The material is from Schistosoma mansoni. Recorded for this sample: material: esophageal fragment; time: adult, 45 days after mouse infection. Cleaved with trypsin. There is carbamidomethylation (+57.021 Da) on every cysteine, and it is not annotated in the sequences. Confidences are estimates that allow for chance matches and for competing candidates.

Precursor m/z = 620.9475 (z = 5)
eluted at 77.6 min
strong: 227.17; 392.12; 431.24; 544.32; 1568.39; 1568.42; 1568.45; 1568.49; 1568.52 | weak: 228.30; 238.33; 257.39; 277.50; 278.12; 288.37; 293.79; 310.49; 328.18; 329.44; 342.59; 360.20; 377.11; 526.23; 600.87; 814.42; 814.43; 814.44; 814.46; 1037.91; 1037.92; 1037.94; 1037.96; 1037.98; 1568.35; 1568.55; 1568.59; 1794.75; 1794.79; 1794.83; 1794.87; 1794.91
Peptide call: LISLNYDKVNEIKHHLQAAVGNVLANAR, 60%
Precursor neutral mass: 3099.701 Da
Peak annotations: {"y3 +NAR": 360.20, "y4 +A": 431.24, "y5 +L": 544.32, "y8 +GNV": 814.46, "b2 +LI": 227.17}